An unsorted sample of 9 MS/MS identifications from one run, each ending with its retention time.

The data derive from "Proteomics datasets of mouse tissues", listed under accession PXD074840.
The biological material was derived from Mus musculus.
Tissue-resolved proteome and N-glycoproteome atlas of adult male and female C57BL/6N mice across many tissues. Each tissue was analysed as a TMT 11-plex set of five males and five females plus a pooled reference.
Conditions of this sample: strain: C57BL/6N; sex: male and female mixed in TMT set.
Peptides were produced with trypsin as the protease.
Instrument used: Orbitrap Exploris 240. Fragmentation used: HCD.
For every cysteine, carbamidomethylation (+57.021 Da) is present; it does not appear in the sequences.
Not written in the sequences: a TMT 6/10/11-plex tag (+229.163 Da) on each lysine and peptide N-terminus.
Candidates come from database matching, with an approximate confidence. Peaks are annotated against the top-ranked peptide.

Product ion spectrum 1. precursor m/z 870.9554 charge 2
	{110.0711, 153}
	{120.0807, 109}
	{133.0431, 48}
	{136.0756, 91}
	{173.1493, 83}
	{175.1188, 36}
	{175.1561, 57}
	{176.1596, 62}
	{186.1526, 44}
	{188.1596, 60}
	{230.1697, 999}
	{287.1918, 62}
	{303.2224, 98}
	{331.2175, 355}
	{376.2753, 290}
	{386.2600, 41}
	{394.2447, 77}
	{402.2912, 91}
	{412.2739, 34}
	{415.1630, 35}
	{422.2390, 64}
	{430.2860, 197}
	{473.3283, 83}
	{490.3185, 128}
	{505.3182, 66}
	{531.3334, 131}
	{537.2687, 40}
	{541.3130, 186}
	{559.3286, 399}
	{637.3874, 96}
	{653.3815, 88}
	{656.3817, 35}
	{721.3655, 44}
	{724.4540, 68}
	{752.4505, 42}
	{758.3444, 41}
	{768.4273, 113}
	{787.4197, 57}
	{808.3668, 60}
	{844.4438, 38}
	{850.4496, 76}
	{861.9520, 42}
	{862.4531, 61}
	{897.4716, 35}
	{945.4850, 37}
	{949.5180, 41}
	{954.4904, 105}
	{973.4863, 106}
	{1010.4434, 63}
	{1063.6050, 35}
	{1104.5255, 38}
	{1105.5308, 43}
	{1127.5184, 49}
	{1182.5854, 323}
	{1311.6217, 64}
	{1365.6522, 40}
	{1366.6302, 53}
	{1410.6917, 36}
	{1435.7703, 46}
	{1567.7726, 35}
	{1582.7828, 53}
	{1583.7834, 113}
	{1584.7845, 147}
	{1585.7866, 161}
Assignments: tag ion (230.17) | b_3 (559.33) | b_1 (331.22) | y_8 (1182.59) | y_1 (376.28) | b_2 (430.29) | b_3-18 (541.31) | a_3 (531.33) | y_2 (490.32) | y_4 (768.43) | F immonium (120.08) | b_7 (973.49) | y_6 (954.49) | a_1 (303.22) | y_3 (637.39) | a_2 (402.29) | y_9 (1311.62) | p-18(2+) M+1 (862.45) | b_5 (787.42) | b_8 M+1 (1105.53) | p-18(2+) (861.95) | b_6 (844.44) | b_8 (1104.53) | a_7 (945.49) | y_10 (1410.69) | internal EPMG (415.16) | b_4 (656.38) | y_5 (897.47) | b_2-18 (412.27)
Match: TVEPMGEMFNK
Assignment confidence: confident, 99%
Could also be: none found
RT (min): 54.5

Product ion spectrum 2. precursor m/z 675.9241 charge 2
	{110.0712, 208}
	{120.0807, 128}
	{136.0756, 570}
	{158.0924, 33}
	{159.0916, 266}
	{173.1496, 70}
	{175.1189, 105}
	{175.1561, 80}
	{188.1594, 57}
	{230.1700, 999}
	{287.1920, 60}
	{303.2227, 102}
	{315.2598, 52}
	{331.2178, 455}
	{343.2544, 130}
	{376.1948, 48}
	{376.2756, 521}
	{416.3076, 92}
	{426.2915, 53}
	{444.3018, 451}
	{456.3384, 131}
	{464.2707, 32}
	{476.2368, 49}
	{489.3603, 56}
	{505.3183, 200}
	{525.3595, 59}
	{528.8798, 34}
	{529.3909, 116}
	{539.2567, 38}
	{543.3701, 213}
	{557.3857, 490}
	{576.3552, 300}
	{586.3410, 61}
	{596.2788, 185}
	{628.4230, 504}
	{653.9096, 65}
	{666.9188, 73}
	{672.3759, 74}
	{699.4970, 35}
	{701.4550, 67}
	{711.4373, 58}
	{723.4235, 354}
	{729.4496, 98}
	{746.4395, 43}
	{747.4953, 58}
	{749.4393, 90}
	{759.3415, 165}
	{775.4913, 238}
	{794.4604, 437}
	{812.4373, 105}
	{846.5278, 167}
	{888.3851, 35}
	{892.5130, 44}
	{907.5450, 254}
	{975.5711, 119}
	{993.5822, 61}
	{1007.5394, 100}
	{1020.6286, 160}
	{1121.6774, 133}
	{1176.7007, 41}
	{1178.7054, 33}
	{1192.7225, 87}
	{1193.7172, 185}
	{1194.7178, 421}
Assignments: tag ion (230.17) | y_1 (376.28) | b_4 (628.42) | b_3 (557.39) | b_1 (331.22) | b_2 (444.30) | y_5 (794.46) | y_4 (723.42) | y_3 (576.36) | y_6 (907.55) | b_5 (775.49) | y_2 (505.32) | b_6 (846.53) | y_7 (1020.63) | F immonium (120.08) | b_7 (975.57) | a_3 (529.39) | a_1 (303.22) | a_2 (416.31) | p-18(2+) (666.92) | a_5 (747.50) | b_2-18 (426.29)
Match: TLLAFAEK
Assignment confidence: confident, 99%
Could also be: none found
RT (min): 59.7

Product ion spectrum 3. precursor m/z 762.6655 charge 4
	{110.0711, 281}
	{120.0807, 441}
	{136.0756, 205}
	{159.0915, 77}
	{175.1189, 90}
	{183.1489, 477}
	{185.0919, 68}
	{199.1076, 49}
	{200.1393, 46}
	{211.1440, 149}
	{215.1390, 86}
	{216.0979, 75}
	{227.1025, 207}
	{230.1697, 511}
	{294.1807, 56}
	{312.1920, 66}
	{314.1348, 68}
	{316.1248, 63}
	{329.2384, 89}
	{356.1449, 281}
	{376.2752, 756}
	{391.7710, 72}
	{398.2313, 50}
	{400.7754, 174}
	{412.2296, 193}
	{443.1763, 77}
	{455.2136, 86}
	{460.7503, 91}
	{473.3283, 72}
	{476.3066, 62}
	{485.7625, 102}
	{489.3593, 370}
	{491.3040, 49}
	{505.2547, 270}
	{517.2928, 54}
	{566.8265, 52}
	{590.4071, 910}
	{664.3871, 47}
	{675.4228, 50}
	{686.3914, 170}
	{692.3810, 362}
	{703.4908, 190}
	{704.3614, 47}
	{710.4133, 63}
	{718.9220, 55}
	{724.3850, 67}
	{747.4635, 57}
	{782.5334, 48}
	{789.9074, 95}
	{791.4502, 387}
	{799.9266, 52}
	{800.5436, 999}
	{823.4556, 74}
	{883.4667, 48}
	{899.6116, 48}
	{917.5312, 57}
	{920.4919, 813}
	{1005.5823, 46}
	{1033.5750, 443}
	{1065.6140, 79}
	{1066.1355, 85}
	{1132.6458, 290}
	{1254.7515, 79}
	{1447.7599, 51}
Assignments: y_5 (800.54) | y_3 (590.41) | b_6 (920.49) | y_1 (376.28) | tag ion (230.17) | internal PI-28 (183.15) | b_7 (1033.58) | F immonium (120.08) | b_5 (791.45) | y_2 (489.36) | b_4 (692.38) | b_8 (1132.65) | internal PEE (356.14) | internal PE (227.10) | y_4 (703.49) | y_5(2+) (400.78) | internal PI (211.14) | b_1 (329.24) | internal IT (215.14) | internal PEEV (455.21) | y_9 (1254.75) | internal SPEE (443.18) | internal QS (216.10) | y_5-18(2+) (391.77) | internal SP (185.09) | internal SPE (314.13) | internal PIT (312.19) | internal SNN (316.12) | b_2 (476.31) | internal PIT-18 (294.18) | b_11 (1447.76) | internal PE-28 (199.11) | y_6 (899.61) | y_5-18 (782.53) | a_4 (664.39) | a_7 (1005.58)
Match: VFSEVELVSNNMQSPEEVPITLK
Assignment confidence: confident, 99%
Could also be: none found
RT (min): 74.3

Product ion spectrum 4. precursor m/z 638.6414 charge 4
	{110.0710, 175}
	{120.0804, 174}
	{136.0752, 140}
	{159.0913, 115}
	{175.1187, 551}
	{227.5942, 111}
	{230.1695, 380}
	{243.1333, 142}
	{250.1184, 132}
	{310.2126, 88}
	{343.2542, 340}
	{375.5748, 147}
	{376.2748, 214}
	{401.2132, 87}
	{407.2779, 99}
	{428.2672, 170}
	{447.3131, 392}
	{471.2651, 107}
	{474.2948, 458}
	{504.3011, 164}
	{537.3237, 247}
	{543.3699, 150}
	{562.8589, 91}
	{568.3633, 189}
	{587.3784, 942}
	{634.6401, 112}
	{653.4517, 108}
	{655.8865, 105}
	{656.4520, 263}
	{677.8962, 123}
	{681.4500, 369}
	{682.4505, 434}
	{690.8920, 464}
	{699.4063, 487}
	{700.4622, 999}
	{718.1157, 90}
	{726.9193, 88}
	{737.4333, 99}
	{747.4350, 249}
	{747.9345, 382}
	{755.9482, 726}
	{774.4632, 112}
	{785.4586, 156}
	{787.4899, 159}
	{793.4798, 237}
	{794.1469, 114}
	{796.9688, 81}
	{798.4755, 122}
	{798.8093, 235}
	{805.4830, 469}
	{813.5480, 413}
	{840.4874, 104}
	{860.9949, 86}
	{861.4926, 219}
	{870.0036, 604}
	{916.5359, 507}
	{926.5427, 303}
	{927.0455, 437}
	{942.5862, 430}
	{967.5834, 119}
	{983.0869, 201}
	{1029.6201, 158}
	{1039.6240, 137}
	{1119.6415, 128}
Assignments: b_4 (700.46) | b_3 (587.38) | y_11(2+) (755.95) | y_13(2+) (870.00) | y_1 (175.12) | y_10(2+) (699.41) | y_12(2+) (805.48) | y_10-17(2+) (690.89) | b_2 (474.29) | y_14(2+) M+1 (927.05) | b_4-18 (682.45) | b_6 (942.59) | b_5 (813.55) | y_11-17(2+) M+1 (747.93) | tag ion (230.17) | b_1 (343.25) | y_14(2+) (926.54) | y_11-17(2+) (747.44) | y_12(3+) (537.32) | y_13-17(2+) (861.49) | y_15(2+) (983.09) | y_5(2+) (428.27) | y_11(3+) (504.30) | y_7(3+) (375.57) | internal LE (243.13) | y_16(2+) (1039.62) | y_9(2+) (655.89) | y_7(2+) (562.86) | y_3 (401.21) | y_13-18(2+) (860.99) | y_12-17(2+) (796.97)
Match: LMLLLEVISGERLPKPER
Assignment confidence: confident, 99%
Could also be: none found
Probably co-isolated: TVLIMELINNVAK, 3+, precursor 639.39. Ions: y_1 (376.27) | y_2 (447.31) | b_3 (543.37) | b_4 (656.45) | y_5 (774.46) | b_5 (787.49) | b_6 (916.54) | b_7 (1029.62)
RT (min): 88.9

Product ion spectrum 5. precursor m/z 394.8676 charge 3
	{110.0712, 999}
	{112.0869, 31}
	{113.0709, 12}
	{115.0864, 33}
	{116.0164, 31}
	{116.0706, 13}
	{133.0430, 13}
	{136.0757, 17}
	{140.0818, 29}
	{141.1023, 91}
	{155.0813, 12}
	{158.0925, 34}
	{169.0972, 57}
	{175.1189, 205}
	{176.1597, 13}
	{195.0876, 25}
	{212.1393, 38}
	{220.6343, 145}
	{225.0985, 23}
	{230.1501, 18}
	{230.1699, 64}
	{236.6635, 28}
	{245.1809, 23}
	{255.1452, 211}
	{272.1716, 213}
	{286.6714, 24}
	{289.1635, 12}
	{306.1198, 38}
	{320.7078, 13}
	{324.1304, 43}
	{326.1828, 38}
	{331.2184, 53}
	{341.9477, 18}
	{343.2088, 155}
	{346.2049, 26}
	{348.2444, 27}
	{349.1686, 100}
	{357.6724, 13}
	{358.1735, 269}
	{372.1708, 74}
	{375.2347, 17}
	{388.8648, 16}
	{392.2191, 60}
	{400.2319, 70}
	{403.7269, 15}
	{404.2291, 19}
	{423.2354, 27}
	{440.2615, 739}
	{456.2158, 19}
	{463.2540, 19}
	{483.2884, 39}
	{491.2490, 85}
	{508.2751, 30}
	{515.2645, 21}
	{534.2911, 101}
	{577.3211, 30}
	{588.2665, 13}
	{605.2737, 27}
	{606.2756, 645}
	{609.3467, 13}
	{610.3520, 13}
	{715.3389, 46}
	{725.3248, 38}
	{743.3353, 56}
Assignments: H immonium (110.07) | y_4 (440.26) | b_3 (606.28) | y_2 (272.17) | y_2-17 (255.15) | y_1 (175.12) | y_3 (343.21) | y_4(2+) (220.63) | internal PA-28 (141.10) | b_2 (491.25) | b_4(2+) (372.17) | tag ion (230.17) | internal PA (169.10) | b_4 (743.34) | b_1 (331.22) | a_4 (715.34) | b_4-18 (725.32) | y_3-17 (326.18) | y_1-17 (158.09) | R-17 immonium (112.09) | y_5 (577.32) | y_4-17 (423.24) | a_2 (463.25) | b_6(2+) (456.22) | p-18(3+) (388.86) | C(cam) immonium (133.04) | b_3-18 (588.27) | y_5(2+) (289.16)
Match: TCDHPAPR
Assignment confidence: confident, 99%
Could also be: none found
RT (min): 11.1

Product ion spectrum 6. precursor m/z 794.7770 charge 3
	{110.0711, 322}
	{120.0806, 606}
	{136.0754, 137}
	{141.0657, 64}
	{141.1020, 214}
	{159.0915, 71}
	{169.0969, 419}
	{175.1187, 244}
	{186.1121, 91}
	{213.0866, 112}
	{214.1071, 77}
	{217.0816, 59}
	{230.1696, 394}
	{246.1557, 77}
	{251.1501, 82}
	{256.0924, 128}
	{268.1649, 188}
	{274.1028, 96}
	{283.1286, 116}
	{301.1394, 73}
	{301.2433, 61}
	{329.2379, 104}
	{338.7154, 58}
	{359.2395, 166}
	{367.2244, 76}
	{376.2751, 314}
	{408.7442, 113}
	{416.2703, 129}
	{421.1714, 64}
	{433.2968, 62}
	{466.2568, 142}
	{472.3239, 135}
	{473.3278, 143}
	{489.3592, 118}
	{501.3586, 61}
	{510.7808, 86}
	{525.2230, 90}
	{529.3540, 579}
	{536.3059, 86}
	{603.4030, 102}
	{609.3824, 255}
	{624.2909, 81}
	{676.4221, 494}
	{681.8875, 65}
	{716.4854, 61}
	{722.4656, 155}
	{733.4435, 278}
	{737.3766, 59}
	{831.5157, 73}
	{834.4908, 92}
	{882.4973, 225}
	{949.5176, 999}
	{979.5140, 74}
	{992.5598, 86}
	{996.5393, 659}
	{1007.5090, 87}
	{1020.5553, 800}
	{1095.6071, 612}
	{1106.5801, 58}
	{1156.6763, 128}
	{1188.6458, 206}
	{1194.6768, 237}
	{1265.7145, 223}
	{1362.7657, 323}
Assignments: b_7 (949.52) | b_8 (1020.56) | y_8 (996.54) | y_9 (1095.61) | F immonium (120.08) | b_3 (529.35) | b_4 (676.42) | internal AP (169.10) | tag ion (230.17) | y_12 (1362.77) | H immonium (110.07) | b_5 (733.44) | y_5 (609.38) | y_1 (175.12) | y_10 (1194.68) | y_7 (882.50) | y_11 (1265.71) | internal AP-28 (141.10) | b_10 (1188.65) | internal PAV (268.16) | y_3 (359.24) | y_6 (722.47) | y_4 (472.32) | b_2 (416.27) | internal GTD-18 (256.09) | b_1 (329.24) | internal GTD (274.10) | b_6 (834.49) | internal NCLH (525.22) | a_8 (992.56) | internal LH (251.15) | y_2 (246.16) | y_8-17 (979.51) | y_12(2+) (681.89) | internal FGTD (421.17) | a_3 (501.36) | a_1 (301.24) | internal TD (217.08)
Match: VSLFGTDAPAVVNCLHILAR
Assignment confidence: confident, 99%
Could also be: none found
RT (min): 73.4

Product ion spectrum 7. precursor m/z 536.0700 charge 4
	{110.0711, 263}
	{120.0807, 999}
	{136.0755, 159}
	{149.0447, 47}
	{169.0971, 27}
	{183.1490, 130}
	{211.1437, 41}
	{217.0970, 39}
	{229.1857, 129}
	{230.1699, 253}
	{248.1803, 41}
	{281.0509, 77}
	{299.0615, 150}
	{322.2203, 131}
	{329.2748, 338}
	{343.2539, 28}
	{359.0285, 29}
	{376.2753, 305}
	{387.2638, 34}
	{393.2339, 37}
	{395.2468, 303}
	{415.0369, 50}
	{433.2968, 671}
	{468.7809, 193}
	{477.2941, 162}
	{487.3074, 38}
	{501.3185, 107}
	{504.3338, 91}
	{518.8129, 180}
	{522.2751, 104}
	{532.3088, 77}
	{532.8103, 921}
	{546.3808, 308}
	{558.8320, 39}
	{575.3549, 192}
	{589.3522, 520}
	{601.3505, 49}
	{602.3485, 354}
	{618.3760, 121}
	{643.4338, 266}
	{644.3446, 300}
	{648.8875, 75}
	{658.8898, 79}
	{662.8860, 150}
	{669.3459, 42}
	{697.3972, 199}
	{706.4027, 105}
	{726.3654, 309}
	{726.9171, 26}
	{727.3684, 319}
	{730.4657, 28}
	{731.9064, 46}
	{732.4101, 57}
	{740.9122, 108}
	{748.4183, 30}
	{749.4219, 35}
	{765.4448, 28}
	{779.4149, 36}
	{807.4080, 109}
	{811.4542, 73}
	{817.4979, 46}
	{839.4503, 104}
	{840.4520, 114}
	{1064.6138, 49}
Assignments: F immonium (120.08) | b_5(2+) (532.81) | y_2 (433.30) | b_6(2+) (589.35) | y_3 (546.38) | y_1 (376.28) | b_3(2+) (395.25) | y_4 (643.43) | tag ion (230.17) | b_8-18(2+) (697.40) | b_4(2+) (468.78) | b_7(2+) (662.89) | y_4(2+) (322.22) | internal PL-28 (183.15) | b_9-18(2+) (740.91) | b_8(2+) (706.40) | b_5 (1064.61) | y_6 (817.50) | internal PL (211.14) | internal KDFQ (748.42) | y_5 (730.47)
Match: SKDFQLFSSPLGK
Assignment confidence: confident, 99%
Could also be: none found
RT (min): 59.3

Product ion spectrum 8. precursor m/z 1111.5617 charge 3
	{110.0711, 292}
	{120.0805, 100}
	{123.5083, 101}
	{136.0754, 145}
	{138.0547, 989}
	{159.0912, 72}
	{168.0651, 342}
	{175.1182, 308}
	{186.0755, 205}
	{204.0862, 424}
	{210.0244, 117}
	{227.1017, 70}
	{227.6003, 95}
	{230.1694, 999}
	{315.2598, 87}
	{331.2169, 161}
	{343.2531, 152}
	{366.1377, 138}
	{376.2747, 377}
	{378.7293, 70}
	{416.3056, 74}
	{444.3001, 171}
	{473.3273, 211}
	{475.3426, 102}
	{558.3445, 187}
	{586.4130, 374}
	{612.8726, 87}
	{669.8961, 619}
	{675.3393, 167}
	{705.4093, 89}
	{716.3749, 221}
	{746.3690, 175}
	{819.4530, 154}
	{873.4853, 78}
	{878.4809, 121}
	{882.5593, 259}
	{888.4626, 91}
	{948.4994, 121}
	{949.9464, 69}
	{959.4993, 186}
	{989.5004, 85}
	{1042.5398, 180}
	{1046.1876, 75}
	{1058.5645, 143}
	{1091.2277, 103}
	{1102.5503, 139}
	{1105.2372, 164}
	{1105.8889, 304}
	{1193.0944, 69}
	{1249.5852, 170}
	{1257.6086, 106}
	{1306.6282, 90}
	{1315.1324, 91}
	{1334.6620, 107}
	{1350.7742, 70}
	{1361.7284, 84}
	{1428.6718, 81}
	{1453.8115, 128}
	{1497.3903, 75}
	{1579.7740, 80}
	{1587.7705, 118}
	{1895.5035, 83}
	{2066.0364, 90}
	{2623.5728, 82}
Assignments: tag ion (230.17) | y_9(2+) (669.90) | y_1 (376.27) | y_3 (586.41) | p-17(3+) (1105.89) | y_6 (882.56) | b_3 (558.34) | y_16(2+) (1042.54) | b_2 (444.30) | b_9 (1249.59) | b_1 (331.22) | b_5 (819.45) | y_10 (1453.81) | b_6 (948.50) | y_20(2+) (1257.61) | F immonium (120.08) | b_4 (705.41) | y_8(2+) (612.87) | a_2 (416.31) | W immonium (159.09) | y_19(2+) (1193.09)
Match: TLNFNEEGDAEEAMVDNWRPAQPLK
Assignment confidence: confident, 98%
Could also be: none found
RT (min): 62.7

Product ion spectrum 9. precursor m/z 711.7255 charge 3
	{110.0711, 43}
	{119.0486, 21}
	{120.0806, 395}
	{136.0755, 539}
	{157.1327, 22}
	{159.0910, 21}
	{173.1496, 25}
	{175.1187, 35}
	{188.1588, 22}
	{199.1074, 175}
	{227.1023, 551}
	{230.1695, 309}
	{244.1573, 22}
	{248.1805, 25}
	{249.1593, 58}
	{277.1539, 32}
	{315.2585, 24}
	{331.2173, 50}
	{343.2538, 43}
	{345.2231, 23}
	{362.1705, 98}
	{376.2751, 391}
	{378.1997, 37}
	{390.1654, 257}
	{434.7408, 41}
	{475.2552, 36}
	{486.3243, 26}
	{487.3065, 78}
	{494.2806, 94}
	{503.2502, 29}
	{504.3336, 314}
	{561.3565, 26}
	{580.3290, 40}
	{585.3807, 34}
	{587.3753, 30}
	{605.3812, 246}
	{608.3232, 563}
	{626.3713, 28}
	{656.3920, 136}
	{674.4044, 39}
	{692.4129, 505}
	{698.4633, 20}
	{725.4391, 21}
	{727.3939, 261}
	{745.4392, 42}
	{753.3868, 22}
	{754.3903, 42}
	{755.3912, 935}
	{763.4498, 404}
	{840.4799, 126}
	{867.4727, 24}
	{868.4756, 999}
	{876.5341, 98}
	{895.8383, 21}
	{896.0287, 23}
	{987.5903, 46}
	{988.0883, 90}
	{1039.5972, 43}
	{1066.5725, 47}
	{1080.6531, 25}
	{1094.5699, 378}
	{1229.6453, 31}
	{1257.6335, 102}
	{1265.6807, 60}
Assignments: b_5 (868.48) | b_4 (755.39) | b_3 (608.32) | internal PE (227.10) | Y immonium (136.08) | y_4 (692.41) | y_5 (763.45) | F immonium (120.08) | y_1 (376.28) | b_7 (1094.57) | y_2 (504.33) | tag ion (230.17) | a_4 (727.39) | internal PEY (390.17) | y_3 (605.38) | internal PE-28 (199.11) | a_5 (840.48) | b_8 (1257.63) | y_6 (876.53) | b_2 (494.28) | y_2-17 (487.31) | y_9 (1265.68) | internal YL-28 (249.16) | b_1 (331.22) | a_7 (1066.57) | y_7 (1039.60) | y_5-18 (745.44) | a_3 (580.33) | y_4-18 (674.40) | internal YL (277.15) | a_8 (1229.65) | y_3-18 (587.38) | internal LPEY (503.25) | y_2-18 (486.32) | y_2-17(2+) (244.16)
Match: TYNFLPEYLASTQK
Assignment confidence: confident, 99%
Could also be: none found
RT (min): 65.2